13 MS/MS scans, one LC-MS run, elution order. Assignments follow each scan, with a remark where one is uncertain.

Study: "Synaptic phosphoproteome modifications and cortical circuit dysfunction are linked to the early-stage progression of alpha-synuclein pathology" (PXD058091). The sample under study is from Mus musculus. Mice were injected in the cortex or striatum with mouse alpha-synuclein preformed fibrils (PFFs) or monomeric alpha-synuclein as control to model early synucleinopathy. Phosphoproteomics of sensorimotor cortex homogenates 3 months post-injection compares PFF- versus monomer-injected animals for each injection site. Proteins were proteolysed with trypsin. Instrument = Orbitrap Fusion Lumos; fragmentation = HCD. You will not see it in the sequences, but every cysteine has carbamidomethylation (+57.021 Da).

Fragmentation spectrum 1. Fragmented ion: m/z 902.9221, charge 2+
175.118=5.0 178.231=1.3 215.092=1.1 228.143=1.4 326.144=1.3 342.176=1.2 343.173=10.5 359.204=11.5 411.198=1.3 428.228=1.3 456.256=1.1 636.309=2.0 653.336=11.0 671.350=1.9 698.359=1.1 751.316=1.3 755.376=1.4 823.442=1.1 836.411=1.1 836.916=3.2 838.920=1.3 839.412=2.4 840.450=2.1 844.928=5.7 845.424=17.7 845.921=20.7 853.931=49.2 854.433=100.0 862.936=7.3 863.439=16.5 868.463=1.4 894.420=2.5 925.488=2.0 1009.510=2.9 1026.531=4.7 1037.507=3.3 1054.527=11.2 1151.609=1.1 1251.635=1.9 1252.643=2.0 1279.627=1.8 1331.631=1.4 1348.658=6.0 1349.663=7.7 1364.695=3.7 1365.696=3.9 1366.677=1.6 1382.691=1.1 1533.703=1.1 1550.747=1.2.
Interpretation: RADLNQGIGEPQS(ph)PSR, 98%
Formula: C70H118N25O29P
Error: +1.7 ppm
Share of listed intensity explained: 73%
Fragment ions:
175.118,y1
228.143,b2
326.144,b3-17
342.176,y3-17
343.173,b3
359.204,y3
428.228,y4-98
456.256,b4
653.336,y6-98
698.359,b6
751.316,y6
755.376,b7
839.412,y8-98
853.931,prec-98(2+)
854.433,prec-98(2+) isotope
868.463,b8
894.420,prec-17(2+)
925.488,b9
1009.510,y10-98
1026.531,a10
1037.507,b10-17
1054.527,b10
1279.627,b12
1348.658,b13-98
1349.663,b13-98 isotope
1364.695,y13-98
1365.696,y13-98 isotope
1550.747,y15-98

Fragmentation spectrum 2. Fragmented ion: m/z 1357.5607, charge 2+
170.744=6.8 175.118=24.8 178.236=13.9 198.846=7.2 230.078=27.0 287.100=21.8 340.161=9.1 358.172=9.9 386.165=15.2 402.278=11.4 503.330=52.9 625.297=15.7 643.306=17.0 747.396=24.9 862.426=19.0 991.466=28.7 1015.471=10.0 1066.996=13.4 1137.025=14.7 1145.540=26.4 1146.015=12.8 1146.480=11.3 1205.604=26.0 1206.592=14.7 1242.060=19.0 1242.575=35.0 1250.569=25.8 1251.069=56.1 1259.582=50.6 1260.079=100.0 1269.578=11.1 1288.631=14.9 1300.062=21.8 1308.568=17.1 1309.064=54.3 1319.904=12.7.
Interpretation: NDGVKESS(ph)ESTNT(ph)TIEDEDTKVR, 15% / NDGVKES(ph)SESTNT(ph)TIEDEDTKVR, 15% / NDGVKES(ph)S(ph)ESTNTTIEDEDTKVR, 10% / NDGVKESS(ph)ES(ph)TNTTIEDEDTKVR, 10% / none of these, 50%
Fragment ions for the leading candidate:
175.118,y1
230.078,b2
287.100,b3
358.172,a4
386.165,b4
402.278,y3
503.330,y4
625.297,b6-18
643.306,b6
747.396,y6
862.426,y7
991.466,y8
1205.604,y10
1288.631,y11-98
1308.568,prec-98(2+)

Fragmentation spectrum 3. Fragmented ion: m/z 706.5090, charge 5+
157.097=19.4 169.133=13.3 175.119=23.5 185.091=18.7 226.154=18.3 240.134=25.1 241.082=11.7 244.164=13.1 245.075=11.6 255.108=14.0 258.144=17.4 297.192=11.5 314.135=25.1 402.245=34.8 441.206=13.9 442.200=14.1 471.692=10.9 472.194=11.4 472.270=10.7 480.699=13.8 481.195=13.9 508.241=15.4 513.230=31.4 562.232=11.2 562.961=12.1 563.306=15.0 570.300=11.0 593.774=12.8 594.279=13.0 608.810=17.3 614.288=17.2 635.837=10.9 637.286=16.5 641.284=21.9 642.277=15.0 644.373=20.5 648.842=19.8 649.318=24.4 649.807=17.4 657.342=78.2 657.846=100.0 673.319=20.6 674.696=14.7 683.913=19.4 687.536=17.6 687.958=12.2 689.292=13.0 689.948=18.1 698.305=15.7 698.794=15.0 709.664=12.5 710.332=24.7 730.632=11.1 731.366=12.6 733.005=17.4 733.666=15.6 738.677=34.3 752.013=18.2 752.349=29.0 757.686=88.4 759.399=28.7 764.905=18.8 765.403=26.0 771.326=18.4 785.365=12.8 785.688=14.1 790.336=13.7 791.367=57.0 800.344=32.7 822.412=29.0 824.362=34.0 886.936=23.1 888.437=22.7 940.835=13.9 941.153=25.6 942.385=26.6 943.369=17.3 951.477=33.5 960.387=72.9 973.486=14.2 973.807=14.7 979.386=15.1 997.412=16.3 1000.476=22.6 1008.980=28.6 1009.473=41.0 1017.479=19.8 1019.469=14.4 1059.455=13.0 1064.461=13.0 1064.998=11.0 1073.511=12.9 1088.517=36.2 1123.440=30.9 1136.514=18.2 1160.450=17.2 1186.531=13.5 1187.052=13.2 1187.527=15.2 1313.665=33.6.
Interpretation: QKSDAEEDGVTGS(ph)QDEEDSKPKAEEDEILNR, 70% / QKSDAEEDGVT(ph)GSQDEEDSKPKAEEDEILNR, 25%
Fragment ions for the leading candidate:
175.119,y1
240.134,b2-17
258.144,int GVT
297.192,int PKA
402.245,y3
441.206,b4-18
471.692,b9-18(2+)
472.194,b9-18(2+) isotope
480.699,b9(2+)
513.230,b5-17
608.810,y10(2+)
641.284,b6-18
642.277,b6-17
644.373,y5
657.342,y11(2+)
657.846,y11(2+) isotope
759.399,y6
764.905,y13(2+)
765.403,y13(2+) isotope
771.326,y19(3+)
790.336,y20(3+)
822.412,y14(2+)
886.936,y15(2+)
888.437,y7
942.385,b9-18
960.387,b9
1008.980,y17(2+)
1009.473,y17(2+) isotope
1017.479,y8
1059.455,b10
1088.517,y9
1186.531,y21-98(2+)
1313.665,y11

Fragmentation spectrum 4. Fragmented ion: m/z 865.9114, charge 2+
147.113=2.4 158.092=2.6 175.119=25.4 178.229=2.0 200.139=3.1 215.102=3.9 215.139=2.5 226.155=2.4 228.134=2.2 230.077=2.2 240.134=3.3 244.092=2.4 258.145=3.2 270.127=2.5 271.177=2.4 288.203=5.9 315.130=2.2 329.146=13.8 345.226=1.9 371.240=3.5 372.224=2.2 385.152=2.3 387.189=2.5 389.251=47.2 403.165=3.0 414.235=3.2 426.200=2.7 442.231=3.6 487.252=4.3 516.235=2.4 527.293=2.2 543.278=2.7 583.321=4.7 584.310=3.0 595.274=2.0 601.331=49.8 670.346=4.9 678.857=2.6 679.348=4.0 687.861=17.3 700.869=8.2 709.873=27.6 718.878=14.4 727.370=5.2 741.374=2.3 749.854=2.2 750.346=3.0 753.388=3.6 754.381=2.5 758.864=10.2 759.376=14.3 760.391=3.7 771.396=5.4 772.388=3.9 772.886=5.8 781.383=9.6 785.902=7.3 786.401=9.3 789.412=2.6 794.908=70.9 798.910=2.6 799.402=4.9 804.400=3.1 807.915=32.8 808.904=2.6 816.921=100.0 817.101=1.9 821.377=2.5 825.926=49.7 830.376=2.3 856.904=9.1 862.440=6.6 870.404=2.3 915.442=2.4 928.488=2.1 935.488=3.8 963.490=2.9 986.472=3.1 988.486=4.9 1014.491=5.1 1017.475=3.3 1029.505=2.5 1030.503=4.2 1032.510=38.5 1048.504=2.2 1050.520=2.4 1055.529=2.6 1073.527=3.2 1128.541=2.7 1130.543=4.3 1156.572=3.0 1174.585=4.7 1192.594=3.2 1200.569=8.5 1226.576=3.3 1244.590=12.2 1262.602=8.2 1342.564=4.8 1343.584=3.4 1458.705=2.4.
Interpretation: VDNLTYRTS(ph)PDTLR, 99%
Formula: C70H116N21O28P
Error: +2.7 ppm
Share of listed intensity explained: 50%
Fragment ions:
158.092,y1-17
175.119,y1
200.139,int NL-28
215.102,b2
215.139,int LT
228.134,int NL
230.077,int DN
271.177,y2-17
288.203,y2
329.146,b3
371.240,y3-18
372.224,y3-17
389.251,y3
414.235,a4
442.231,b4
487.252,y4-17
543.278,b5
583.321,y5-18
584.310,y5-17
601.331,y5
670.346,y6-98
709.873,y12-98(2+)
749.854,y12-18(2+)
750.346,y12-17(2+)
758.864,y12(2+)
771.396,y7-98
816.921,prec-98(2+)
856.904,prec-18(2+)
862.440,b7
963.490,b8
1032.510,b9-98
1244.590,b11-98
1342.564,b11

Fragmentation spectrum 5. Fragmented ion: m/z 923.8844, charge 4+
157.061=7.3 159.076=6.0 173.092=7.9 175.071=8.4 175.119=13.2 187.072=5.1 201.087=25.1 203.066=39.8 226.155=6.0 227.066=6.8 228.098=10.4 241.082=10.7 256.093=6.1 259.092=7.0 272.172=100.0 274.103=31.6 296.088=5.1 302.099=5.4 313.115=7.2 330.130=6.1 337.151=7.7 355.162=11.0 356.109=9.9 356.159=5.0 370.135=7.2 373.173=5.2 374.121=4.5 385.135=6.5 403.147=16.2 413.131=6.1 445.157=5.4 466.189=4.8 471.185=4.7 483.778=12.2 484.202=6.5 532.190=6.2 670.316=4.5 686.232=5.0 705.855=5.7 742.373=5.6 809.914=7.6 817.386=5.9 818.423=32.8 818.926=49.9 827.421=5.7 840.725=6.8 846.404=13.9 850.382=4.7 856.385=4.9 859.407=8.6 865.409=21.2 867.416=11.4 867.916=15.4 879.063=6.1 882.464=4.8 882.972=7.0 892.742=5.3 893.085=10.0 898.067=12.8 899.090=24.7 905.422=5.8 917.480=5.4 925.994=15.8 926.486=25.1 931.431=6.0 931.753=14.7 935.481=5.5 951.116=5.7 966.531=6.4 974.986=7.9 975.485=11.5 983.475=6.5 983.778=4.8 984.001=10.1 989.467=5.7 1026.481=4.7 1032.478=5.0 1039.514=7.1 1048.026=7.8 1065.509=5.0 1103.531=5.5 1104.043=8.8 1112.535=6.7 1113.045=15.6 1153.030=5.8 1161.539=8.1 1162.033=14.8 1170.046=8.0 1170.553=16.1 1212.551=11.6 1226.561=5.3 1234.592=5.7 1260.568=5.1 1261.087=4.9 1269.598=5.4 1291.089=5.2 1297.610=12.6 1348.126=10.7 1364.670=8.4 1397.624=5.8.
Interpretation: SDAEEDGVTGS(ph)QDEEDSKPKAEEDEILNRS(ph)PR, 55% / SDAEEDGVT(ph)GSQDEEDSKPKAEEDEILNRS(ph)PR, 40%
Fragment ions for the leading candidate:
175.071,a2
175.119,y1
203.066,b2
256.093,b3-18
272.172,y2
274.103,b3
302.099,int EDG
330.130,int AEE
355.162,y5(2+)
356.109,int EED-18
373.173,int DGVT
374.121,int EED
385.135,b4-18
403.147,b4
445.157,int DAEE
483.778,y8-98(2+)
532.190,b5
686.232,b7-18
705.855,y12-98(2+)
818.423,y14-98(2+)
818.926,y14-98(2+) isotope
867.416,y14(2+)
867.916,y14(2+) isotope
917.480,y7-18
925.994,y16-98(2+)
935.481,y7
974.986,y16(2+)
975.485,y16(2+) isotope
1048.026,y18-98(2+)
1112.535,y19-98(2+)
1113.045,y19-98(2+) isotope
1153.030,y19-17(2+)
1161.539,y19(2+)
1162.033,y19(2+) isotope

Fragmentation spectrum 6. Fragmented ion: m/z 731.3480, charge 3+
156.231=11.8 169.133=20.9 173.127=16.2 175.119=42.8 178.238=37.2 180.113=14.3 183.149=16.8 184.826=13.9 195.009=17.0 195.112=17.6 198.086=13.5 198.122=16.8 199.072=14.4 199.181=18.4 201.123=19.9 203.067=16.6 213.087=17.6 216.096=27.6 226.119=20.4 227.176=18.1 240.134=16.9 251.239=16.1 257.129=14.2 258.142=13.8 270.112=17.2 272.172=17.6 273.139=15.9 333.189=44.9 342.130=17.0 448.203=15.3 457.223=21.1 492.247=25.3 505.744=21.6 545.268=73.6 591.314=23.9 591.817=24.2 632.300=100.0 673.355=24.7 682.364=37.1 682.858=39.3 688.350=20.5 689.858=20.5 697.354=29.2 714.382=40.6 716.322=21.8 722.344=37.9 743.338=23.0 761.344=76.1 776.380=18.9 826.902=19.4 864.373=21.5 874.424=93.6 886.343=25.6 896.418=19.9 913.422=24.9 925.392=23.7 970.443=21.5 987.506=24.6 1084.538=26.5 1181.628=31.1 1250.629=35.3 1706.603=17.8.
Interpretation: SDSQQAVKS(ph)PPLLESPDASR, 98%
Formula: C88H147N26O37P
Error: +2.9 ppm
Share of listed intensity explained: 48%
Fragment ions:
175.119,y1
195.112,int PP
199.181,int LL-28
203.067,b2
213.087,int PD
216.096,y4-17(2+)
227.176,int LL
273.139,y5(2+)
333.189,y3
457.223,b9-98(2+)
505.744,b10-98(2+)
545.268,y5
591.314,y11(2+)
591.817,y11(2+) isotope
632.300,y6
716.322,b7
743.338,y7-18
761.344,y7
874.424,y8
987.506,y9
1181.628,y11
1250.629,y12-98

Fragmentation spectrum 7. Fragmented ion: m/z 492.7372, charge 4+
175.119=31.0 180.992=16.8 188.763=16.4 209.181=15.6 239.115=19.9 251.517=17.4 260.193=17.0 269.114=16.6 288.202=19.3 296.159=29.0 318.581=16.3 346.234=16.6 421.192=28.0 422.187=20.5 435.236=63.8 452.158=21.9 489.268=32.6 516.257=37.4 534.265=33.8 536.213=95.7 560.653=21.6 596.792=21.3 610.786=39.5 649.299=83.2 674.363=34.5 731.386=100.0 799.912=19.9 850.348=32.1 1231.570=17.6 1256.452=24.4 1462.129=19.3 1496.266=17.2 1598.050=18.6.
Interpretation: NRT(ph)PSDVKELVLDNCK, 55% / NRTPS(ph)DVKELVLDNCK, 30%
Fragment ions for the leading candidate:
421.192,y3
452.158,b3
536.213,y4
610.786,b10(2+)
649.299,y5
850.348,b7

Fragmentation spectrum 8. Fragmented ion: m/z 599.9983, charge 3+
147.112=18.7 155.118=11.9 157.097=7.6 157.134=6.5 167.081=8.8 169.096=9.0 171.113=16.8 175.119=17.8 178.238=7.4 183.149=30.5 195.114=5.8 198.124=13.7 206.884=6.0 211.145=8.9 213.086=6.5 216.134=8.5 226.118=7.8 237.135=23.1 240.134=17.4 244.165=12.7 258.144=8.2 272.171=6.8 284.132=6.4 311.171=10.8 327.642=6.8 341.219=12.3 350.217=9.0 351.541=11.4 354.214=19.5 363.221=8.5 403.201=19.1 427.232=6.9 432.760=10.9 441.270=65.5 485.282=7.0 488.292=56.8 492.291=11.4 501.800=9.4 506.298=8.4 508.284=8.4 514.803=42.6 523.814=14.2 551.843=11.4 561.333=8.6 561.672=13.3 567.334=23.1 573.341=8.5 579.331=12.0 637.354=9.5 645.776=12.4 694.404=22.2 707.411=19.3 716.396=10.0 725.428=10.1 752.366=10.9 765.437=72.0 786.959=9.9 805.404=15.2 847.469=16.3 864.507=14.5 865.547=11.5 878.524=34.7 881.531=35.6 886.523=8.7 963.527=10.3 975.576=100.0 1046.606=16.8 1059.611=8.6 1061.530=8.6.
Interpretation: KSS(ph)IQKAPIAFRPFK, 75% / KS(ph)SIQKAPIAFRPFK, 25%
Fragment ions for the leading candidate:
147.112,y1
198.124,b2-18
216.134,b2
363.221,b7-98(2+)
403.201,b7-18(2+)
488.292,y8(2+)
523.814,y9(2+)
567.334,prec-98(3+)
694.404,y5
725.428,b7-98
752.366,b6
765.437,y6
805.404,b7-18
878.524,y7
975.576,y8
1046.606,y9

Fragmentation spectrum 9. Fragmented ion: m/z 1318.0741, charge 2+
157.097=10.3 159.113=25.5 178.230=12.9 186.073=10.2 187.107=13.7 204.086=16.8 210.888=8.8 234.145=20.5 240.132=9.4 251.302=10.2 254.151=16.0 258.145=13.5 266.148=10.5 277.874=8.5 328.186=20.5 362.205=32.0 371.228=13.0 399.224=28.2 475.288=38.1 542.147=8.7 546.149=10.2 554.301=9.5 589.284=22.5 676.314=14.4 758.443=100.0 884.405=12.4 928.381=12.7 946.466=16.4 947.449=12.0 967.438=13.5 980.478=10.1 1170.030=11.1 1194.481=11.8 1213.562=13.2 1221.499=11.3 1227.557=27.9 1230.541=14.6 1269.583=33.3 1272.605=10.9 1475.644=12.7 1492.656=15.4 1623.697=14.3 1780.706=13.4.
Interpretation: LVDAICDKMS(ph)DSMDTDPSVLGASK, 45% / LVDAICDKMSDS(ph)MDTDPSVLGASK, 25% / LVDAICDKMSDSMDT(ph)DPSVLGASK, 20%
Fragment ions for the leading candidate:
234.145,y2
328.186,b3
362.205,y4
371.228,a4
399.224,b4
475.288,y5
758.443,y8
1230.541,b11-98

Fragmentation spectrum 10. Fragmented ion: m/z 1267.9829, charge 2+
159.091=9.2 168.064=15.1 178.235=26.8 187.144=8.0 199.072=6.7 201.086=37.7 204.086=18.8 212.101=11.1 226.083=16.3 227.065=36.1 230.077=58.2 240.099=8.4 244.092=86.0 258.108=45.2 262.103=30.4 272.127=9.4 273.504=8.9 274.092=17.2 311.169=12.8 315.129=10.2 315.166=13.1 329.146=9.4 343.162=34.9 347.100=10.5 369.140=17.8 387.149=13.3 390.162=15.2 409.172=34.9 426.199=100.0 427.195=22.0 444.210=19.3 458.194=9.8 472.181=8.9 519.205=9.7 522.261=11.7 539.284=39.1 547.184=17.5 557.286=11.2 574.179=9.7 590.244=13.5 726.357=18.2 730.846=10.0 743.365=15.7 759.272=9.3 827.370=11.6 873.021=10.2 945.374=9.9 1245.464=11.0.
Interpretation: DNLTLWTSDS(ph)AGEECDAAEGAEN, 50% / DNLTLWTS(ph)DSAGEECDAAEGAEN, 25% / DNLTLWT(ph)SDSAGEECDAAEGAEN, 10%
Fragment ions for the leading candidate:
159.091,immonium W
201.086,int AE
230.077,b2
240.099,int AGE-18
244.092,y2-18
258.108,int AGE
262.103,y2
272.127,int AAE
315.129,y3-18
315.166,a3
329.146,int AAEG
343.162,b3
347.100,int CDA
387.149,int AGEE
390.162,y4
426.199,b4-18
444.210,b4
519.205,y5
539.284,b5-18
590.244,y6
743.365,b6
759.272,y8-17

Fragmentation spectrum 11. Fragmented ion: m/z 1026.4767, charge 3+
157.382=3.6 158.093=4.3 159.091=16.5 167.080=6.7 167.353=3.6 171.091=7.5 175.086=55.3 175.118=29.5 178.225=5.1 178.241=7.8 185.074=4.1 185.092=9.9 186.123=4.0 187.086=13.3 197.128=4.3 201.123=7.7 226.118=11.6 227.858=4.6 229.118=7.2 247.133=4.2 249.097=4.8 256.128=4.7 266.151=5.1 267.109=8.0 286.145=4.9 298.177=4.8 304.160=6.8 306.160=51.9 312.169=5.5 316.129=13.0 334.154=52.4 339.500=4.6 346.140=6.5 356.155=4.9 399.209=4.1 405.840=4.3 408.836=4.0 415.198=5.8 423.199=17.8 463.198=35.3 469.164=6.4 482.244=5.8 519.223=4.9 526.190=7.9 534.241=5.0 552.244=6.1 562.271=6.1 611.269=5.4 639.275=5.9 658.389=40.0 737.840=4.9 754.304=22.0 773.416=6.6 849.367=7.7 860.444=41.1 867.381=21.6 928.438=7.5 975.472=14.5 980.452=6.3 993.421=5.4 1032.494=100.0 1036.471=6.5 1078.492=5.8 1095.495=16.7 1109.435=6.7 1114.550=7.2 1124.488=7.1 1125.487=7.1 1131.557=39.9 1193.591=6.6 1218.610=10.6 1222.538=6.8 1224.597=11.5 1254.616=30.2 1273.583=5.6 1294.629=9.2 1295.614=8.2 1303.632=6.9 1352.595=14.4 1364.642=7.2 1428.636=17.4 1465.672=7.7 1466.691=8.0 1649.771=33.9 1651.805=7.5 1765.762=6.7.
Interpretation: FWEVISDEHGIDPSGNYVGDSDLQLER, 99%
Formula: C135H197N35O48
Error: +1.1 ppm
Share of listed intensity explained: 59%
Fragment ions:
158.093,y1-17
159.091,immonium W
167.080,int PS-18
175.118,y1
185.092,int PS
201.123,int IS
229.118,int EV
249.097,int EH-18
267.109,int EH
304.160,y2
306.160,a2
316.129,int WE
334.154,b2
356.155,int PSGN
415.198,int WEV
423.199,int HGID
463.198,b3
469.164,int SDEH
562.271,b4
658.389,y5
773.416,y6
860.444,y7
975.472,y8
1032.494,y9
1036.471,y19(2+)
1114.550,y10-17
1125.487,b9-18
1131.557,y10
1294.629,y11
1295.614,b11-18
1428.636,b12
1465.672,y13
1649.771,y15
1765.762,b16-18

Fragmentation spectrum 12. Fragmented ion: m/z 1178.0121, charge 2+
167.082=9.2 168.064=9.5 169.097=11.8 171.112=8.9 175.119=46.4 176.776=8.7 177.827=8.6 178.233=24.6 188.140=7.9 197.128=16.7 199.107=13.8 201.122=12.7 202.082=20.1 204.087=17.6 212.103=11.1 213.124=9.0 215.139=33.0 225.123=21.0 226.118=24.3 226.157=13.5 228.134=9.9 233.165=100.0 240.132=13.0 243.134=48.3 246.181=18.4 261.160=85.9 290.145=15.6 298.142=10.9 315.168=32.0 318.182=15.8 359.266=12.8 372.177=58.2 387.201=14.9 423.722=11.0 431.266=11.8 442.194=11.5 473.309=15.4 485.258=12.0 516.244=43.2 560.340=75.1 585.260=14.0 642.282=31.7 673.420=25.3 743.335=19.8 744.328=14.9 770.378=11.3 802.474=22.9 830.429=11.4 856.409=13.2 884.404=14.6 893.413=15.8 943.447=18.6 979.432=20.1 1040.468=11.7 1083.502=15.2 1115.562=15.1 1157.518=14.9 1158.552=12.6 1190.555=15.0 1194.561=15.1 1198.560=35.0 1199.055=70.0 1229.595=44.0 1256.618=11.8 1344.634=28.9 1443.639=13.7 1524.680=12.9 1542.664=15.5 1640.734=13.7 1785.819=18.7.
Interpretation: FIIGS(ph)VSEDNS(ph)EDEISNLVK, 50% / FIIGSVS(ph)EDNS(ph)EDEISNLVK, 45%
Fragment ions for the leading candidate:
233.165,a2
246.181,y2
261.160,b2
315.168,int ISN
359.266,y3
431.266,b4
473.309,y4
560.340,y5
673.420,y6
802.474,y7
1115.562,y10-98
1229.595,y11-98
1344.634,y12-98

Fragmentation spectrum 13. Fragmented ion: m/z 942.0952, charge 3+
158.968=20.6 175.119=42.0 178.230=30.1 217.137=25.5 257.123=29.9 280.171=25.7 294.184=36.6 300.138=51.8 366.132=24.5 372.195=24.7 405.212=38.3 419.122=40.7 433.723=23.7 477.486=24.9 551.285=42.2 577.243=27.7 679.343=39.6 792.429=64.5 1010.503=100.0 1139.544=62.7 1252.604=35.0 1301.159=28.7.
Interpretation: VSMILQS(ph)PAFCEELESMIQEQFK, 70% / VS(ph)MILQSPAFCEELESMIQEQFK, 20%
Fragment ions for the leading candidate:
294.184,y2
300.138,b3-18
405.212,y3-17
419.122,int CEE
551.285,y4
679.343,y5
792.429,y6
1010.503,y8
1139.544,y9